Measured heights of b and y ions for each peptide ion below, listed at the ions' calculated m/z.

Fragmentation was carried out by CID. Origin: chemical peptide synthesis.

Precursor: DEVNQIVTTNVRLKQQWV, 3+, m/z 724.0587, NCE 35
245.077 12 b_2
304.166 1 y_2
344.145 8 b_3
401.235 1 y_6²⁺
432.224 1 y_3
458.188 3 b_4
479.285 2 y_7²⁺
528.819 3 y_8²⁺
560.283 3 y_4
585.841 6 y_9²⁺
586.247 11 b_5
636.365 7 y_10²⁺
685.357 10 b_12²⁺
686.888 32 y_11²⁺
688.378 7 y_5
699.331 13 b_6
736.423 68 y_12²⁺
741.899 1 b_13²⁺
792.965 52 y_13²⁺
798.399 5 b_7
801.462 1 y_6
805.947 1 b_14²⁺
856.994 27 y_14²⁺
869.976 1 b_15²⁺
899.447 3 b_8
914.015 100 y_15²⁺
934.005 10 b_16²⁺
957.563 1 y_7
963.550 62 y_16²⁺
1000.495 1 b_9
1028.071 4 y_17²⁺
1056.631 1 y_8
1114.537 1 b_10
1170.674 1 y_9
1213.606 1 b_11
1271.722 1 y_10
1369.707 1 b_12

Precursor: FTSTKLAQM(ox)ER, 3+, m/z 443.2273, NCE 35
175.119 1 y_1
226.102 1 y_3²⁺
249.123 11 b_2
283.153 1 b_5²⁺
290.131 1 y_4²⁺
304.162 1 y_2
325.650 1 y_5²⁺
336.155 1 b_3
339.695 1 b_6²⁺
375.213 1 b_7²⁺
382.192 1 y_6²⁺
437.203 28 b_4
439.243 1 b_8²⁺
451.197 1 y_3
496.763 3 y_8²⁺
512.760 1 b_9²⁺
540.279 100 y_9²⁺
565.298 1 b_5
577.282 1 b_10²⁺
579.255 6 y_4
590.803 17 y_10²⁺
650.293 1 y_5
678.382 1 b_6
749.419 1 b_7
763.377 1 y_6
877.478 1 b_8
891.472 1 y_7

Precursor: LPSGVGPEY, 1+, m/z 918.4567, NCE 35
298.176 1 b_3
311.124 2 y_2
355.198 6 b_4
408.177 50 y_3
454.266 67 b_5
465.198 78 y_4
511.287 56 b_6
564.266 25 y_5
608.340 4 b_7
621.288 43 y_6
708.320 39 y_7
737.383 100 b_8
805.373 75 y_8

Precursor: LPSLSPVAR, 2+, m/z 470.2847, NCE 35
175.119 1 y_1
211.144 8 b_2
221.642 1 y_4²⁺
246.156 1 y_2
265.158 1 y_5²⁺
298.176 5 b_3
345.224 1 y_3
365.216 2 y_7²⁺
411.260 4 b_4
413.743 100 y_8²⁺
442.277 15 y_4
498.292 4 b_5
529.309 26 y_5
595.345 1 b_6
642.393 9 y_6
694.413 1 b_7
729.425 32 y_7
765.451 1 b_8
826.478 4 y_8

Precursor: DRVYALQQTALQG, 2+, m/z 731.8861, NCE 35
204.098 1 y_2
272.135 3 b_2
317.182 13 y_3
371.204 6 b_3
388.219 4 y_4
423.727 1 b_7²⁺
489.267 8 y_5
534.267 18 b_4
538.280 4 b_9²⁺
573.799 28 b_10²⁺
605.304 21 b_5
617.325 22 y_6
630.341 77 b_11²⁺
674.373 6 y_12²⁺
694.370 100 b_12²⁺
718.388 47 b_6
745.384 17 y_7
846.447 35 b_7
858.468 13 y_8
929.505 13 y_9
974.505 25 b_8
1075.553 21 b_9
1092.568 5 y_10
1146.590 51 b_10
1191.637 3 y_11
1259.674 60 b_11

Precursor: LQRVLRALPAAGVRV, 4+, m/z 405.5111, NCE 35
118.086 1 y_1
187.132 1 y_3²⁺
215.642 11 y_4²⁺
242.150 1 b_2
249.163 1 b_4²⁺
251.161 22 y_5²⁺
256.173 1 b_6³⁺
274.187 9 y_2
279.852 1 b_7³⁺
286.679 1 y_6²⁺
317.547 6 b_8³⁺
335.206 2 y_7²⁺
337.214 1 y_10³⁺
349.898 32 b_9³⁺
373.577 33 b_10³⁺
383.756 2 b_6²⁺
397.256 22 b_11³⁺
416.263 4 b_12³⁺
419.275 1 b_7²⁺
430.277 59 y_4
449.286 1 b_13³⁺
459.965 1 y_13³⁺
475.817 28 b_8²⁺
497.319 1 b_4
501.314 26 y_5
501.319 26 b_14³⁺
502.651 6 y_14³⁺
524.343 1 b_9²⁺
559.861 100 b_10²⁺
572.352 2 y_6
595.380 18 b_11²⁺
610.404 1 b_5
611.393 1 y_12²⁺
623.891 6 b_12²⁺
669.404 1 y_7
766.505 1 b_6

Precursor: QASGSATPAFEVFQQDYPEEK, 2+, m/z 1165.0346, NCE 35
405.198 1 y_3
431.188 1 b_5
502.226 32 b_6
502.251 32 y_4
603.273 5 b_7
641.801 1 y_10²⁺
665.314 23 y_5
700.326 1 b_8
706.322 1 y_11²⁺
771.363 1 b_9
779.857 1 y_12²⁺
780.341 9 y_6
815.375 1 y_13²⁺
863.902 7 y_14²⁺
908.400 12 y_7
914.425 5 y_15²⁺
918.432 2 b_10
949.944 2 y_16²⁺
993.460 1 y_17²⁺
1021.971 4 y_18²⁺
1036.458 15 y_8
1047.474 4 b_11
1065.487 10 y_19²⁺
1101.005 12 y_20²⁺
1146.543 25 b_12
1183.527 27 y_9
1282.595 20 y_10
1293.611 4 b_13
1411.638 20 y_11
1421.670 4 b_14
1549.728 3 b_15
1558.706 18 y_12
1629.743 6 y_13
1664.755 9 b_16
1726.796 100 y_14
1827.818 32 b_17
1827.844 32 y_15
1898.881 4 y_16
1924.871 1 b_18
1985.913 1 y_17

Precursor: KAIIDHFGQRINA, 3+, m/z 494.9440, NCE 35
157.115 1 b_3²⁺
200.139 2 b_2
204.098 3 y_2
213.657 1 b_4²⁺
271.171 1 b_5²⁺
301.174 1 y_5²⁺
313.223 1 b_3
317.182 3 y_3
329.685 1 y_6²⁺
339.700 17 b_6²⁺
403.219 21 y_7²⁺
413.235 12 b_7²⁺
426.307 2 b_4
441.745 8 b_8²⁺
471.749 28 y_8²⁺
473.283 5 y_4
505.775 1 b_9²⁺
529.262 7 y_9²⁺
541.334 12 b_5
583.825 2 b_10²⁺
585.804 17 y_10²⁺
601.342 7 y_5
640.367 12 b_11²⁺
642.346 66 y_11²⁺
658.363 50 y_6
677.865 95 y_12²⁺
678.393 100 b_6
697.389 10 b_12²⁺
805.432 21 y_7
825.462 1 b_7
882.483 1 b_8
942.490 1 y_8
1010.542 1 b_9
1057.517 1 y_9
1170.601 1 y_10

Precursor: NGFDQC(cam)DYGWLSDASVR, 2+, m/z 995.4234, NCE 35
274.187 1 y_2
319.140 5 b_3
361.219 11 y_3
432.257 41 y_4
434.167 7 b_4
467.243 1 y_8²⁺
495.754 1 y_9²⁺
547.283 24 y_5
562.226 5 b_5
577.285 1 y_10²⁺
634.315 87 y_6
714.814 1 y_12²⁺
722.256 4 b_6
747.400 100 y_7
778.844 5 y_13²⁺
836.357 2 y_14²⁺
837.283 20 b_7
909.891 10 y_15²⁺
933.479 32 y_8
938.402 12 y_16²⁺
990.500 15 y_9
1000.346 1 b_8
1057.368 6 b_9
1153.564 37 y_10
1243.447 19 b_10
1268.591 28 y_11
1356.531 24 b_11
1428.621 29 y_12
1443.563 6 b_12
1556.680 11 y_13
1558.590 11 b_13
1629.627 7 b_14
1671.707 13 y_14
1716.659 2 b_15
1815.728 3 b_16
1875.797 1 y_16

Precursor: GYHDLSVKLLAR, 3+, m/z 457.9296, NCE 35
175.119 5 y_1
221.092 6 b_2
236.666 6 y_4²⁺
246.156 9 y_2
293.635 1 b_5²⁺
300.713 17 y_5²⁺
337.151 1 b_6²⁺
350.247 6 y_6²⁺
358.151 13 b_3
359.240 38 y_3
393.763 9 y_7²⁺
450.305 72 y_8²⁺
450.732 72 b_8²⁺
472.324 80 y_4
473.178 43 b_4
507.819 65 y_9²⁺
563.816 5 b_10²⁺
576.348 100 y_10²⁺
586.262 6 b_5
599.335 2 b_11²⁺
600.419 18 y_5
657.880 1 y_11²⁺
673.294 9 b_6
699.488 1 y_6
772.362 17 b_7
786.520 2 y_7
899.604 3 y_8
900.457 6 b_8
1013.541 1 b_9
1014.631 1 y_9

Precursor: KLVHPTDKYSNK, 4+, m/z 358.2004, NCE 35
131.081 1 y_2²⁺
147.113 2 y_1
171.131 1 b_3²⁺
192.460 1 b_5³⁺
213.787 1 y_5³⁺
226.143 2 b_6³⁺
239.660 1 b_4²⁺
242.186 5 b_2
252.129 1 y_6³⁺
256.129 2 y_4²⁺
261.156 1 y_2
264.485 1 b_7³⁺
285.812 1 y_7³⁺
288.187 1 b_5²⁺
307.184 1 b_8³⁺
318.163 31 y_8³⁺
338.711 2 b_6²⁺
341.255 10 b_3
348.188 10 y_3
361.538 1 b_9³⁺
390.549 24 b_10³⁺
396.224 48 b_7²⁺
428.214 100 y_7²⁺
428.563 100 b_11³⁺
460.272 1 b_8²⁺
476.740 7 y_8²⁺
478.314 3 b_4
511.251 1 y_4
545.270 2 y_9²⁺
594.804 1 y_10²⁺
642.341 1 b_11²⁺
651.346 1 y_11²⁺
791.441 1 b_7
855.421 1 y_7